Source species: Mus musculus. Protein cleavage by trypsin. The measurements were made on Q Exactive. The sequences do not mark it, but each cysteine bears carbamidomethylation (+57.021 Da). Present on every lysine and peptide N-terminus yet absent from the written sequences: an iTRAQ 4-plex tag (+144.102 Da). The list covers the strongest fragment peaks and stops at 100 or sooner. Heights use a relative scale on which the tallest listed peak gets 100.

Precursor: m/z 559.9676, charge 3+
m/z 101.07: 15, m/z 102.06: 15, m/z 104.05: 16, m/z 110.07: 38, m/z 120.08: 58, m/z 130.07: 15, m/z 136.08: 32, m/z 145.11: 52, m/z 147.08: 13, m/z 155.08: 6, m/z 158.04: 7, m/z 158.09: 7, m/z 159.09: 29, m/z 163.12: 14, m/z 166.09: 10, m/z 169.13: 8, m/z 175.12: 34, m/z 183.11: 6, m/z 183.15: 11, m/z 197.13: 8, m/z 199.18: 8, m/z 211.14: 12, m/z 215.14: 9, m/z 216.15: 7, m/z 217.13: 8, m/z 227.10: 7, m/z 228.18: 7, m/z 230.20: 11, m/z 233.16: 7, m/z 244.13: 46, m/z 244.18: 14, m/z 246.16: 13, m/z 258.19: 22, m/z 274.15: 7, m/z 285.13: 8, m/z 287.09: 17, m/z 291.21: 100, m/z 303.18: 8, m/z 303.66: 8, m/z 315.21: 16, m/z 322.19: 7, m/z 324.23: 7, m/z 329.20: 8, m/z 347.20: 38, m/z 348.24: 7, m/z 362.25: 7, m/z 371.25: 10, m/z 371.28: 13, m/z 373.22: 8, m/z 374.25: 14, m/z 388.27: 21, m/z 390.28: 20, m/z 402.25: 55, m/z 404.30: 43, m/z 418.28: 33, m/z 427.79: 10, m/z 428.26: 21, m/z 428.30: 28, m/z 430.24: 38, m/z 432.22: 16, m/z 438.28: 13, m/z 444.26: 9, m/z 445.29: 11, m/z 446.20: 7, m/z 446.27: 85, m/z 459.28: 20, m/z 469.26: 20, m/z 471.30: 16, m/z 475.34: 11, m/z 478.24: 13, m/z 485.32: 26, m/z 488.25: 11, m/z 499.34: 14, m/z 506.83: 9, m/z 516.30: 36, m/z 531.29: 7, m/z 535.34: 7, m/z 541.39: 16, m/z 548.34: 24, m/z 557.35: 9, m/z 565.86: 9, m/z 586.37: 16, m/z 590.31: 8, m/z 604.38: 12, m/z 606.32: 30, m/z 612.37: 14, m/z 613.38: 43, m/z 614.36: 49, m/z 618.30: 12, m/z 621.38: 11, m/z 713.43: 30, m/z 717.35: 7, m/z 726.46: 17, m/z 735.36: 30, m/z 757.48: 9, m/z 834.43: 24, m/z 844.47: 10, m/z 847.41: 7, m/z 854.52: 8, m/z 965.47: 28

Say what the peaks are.
| m/z | ion |
|---|---|
| 175.12 | y1 +R |
| 322.19 | y2 +F |
| 469.26 | y3 +F |
| 606.32 | y4 +H |
| 303.66 | y4 2+ |
| 735.36 | y5 +E |
| 834.43 | y6 +V |
| 965.47 | y7 +M |
| 258.19 | b1 +L |
| 371.28 | b2 +L |
| 485.32 | b3 +N |
| 614.36 | b4 +E |
| 713.43 | b5 +V |
| 844.47 | b6 +M |
| 158.09 | y1-NH3 |
| 717.35 | y5-H2O |
| 230.20 | a1 |
| 586.37 | a4 |
| 102.06 | immonium E |
| 104.05 | immonium M |
| 110.07 | immonium H |
| 120.08 | immonium F |
| 145.11 | intact tag |

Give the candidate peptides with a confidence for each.
LLNEVMVEHFFR
Match confidence: confident

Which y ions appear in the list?
y1, y2, y3, y4, y5, y6 and y7.